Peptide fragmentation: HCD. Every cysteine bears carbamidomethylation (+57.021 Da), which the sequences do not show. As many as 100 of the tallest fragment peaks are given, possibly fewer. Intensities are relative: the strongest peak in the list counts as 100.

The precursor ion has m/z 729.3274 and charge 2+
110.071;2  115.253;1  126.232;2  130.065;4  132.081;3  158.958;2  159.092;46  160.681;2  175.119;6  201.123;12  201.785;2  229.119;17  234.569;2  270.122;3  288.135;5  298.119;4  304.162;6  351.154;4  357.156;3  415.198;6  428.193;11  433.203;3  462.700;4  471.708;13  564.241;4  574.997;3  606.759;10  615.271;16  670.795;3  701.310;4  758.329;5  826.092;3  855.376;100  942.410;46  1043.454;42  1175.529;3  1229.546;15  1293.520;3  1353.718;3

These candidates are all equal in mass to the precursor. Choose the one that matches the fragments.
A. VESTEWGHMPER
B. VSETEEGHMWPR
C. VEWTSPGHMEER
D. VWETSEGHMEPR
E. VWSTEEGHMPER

C, sequence VEWTSPGHMEER.

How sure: high
What each peak is: [(175.119, "y1"), (304.162, "y2"), (433.203, "y3"), (564.241, "y4"), (701.310, "y5"), (758.329, "y6"), (855.376, "y7"), (428.193, "y7^2"), (942.410, "y8"), (471.708, "y8^2"), (1043.454, "y9"), (1229.546, "y10"), (615.271, "y10^2"), (229.119, "b2"), (415.198, "b3"), (462.700, "y8-H2O^2"), (606.759, "y10-NH3^2"), (670.795, "y11-H2O^2"), (201.123, "a2"), (270.122, "internal-WT-H2O"), (288.135, "internal-WT"), (110.071, "imm H"), (159.092, "imm W")]